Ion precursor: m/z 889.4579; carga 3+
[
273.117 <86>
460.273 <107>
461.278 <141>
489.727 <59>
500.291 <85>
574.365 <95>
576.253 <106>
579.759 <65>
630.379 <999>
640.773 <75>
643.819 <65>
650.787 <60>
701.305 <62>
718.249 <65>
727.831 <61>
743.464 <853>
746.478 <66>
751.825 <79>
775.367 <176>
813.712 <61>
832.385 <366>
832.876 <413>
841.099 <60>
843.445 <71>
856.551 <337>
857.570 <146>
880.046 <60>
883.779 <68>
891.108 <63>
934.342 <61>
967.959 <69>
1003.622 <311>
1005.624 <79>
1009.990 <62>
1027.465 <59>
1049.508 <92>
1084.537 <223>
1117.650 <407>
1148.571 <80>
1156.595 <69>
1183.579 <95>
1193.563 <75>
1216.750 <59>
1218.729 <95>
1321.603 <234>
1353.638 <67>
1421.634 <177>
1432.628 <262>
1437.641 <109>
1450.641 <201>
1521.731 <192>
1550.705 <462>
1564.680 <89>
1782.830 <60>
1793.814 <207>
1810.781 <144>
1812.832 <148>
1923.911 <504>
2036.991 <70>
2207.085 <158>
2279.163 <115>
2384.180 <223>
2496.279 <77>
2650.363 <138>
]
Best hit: GLLSQPHQDSEEEVNFLLGIALEK (90%)
Mods: none
Monoisotopic mass: 2665.3599 Da
Precursor mass error: -3.0 ppm
Backbone bonds with an ion: 11 of 23
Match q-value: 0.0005
Protein: Angiotensin-converting enzyme-like protein Ace3 (Ace3, D0G895)
Measured neutral mass: 2665.352 Da
Order taken from the database: G1-L2, L3-S4, P6-E12, G19-I20, A21-K24
Peak annotations: y4 460.273; y6 630.379; y7 743.464; b14²⁺ 775.367; b15²⁺ 832.385; b8-H2O 843.445; y8 856.551; prec-NH3³⁺ 883.779; y9 1003.622; b18-H2O²⁺ 1009.990; y19²⁺ 1084.537; y10 1117.650; y20²⁺ 1148.571; y21-NH3²⁺ 1183.579; y11 1216.750; b12 1321.603; b13-H2O 1432.628; b13 1450.641; b16-NH3 1793.814; b17 1923.911; b18 2036.991; b20 2207.085; y20-NH3 2279.163; y22 2496.279

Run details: This one is from Mus musculus. Sample conditions: material: sperm from caudal epididymis; time: 8 weeks old; multiplexed genotypes: Tmem232 knockout and wild type. The proteins underwent trypsin digestion. Run on timsTOF Pro. The peak lists were processed by MaxQuant, which moves fragments of known charge to their 1+ m/z.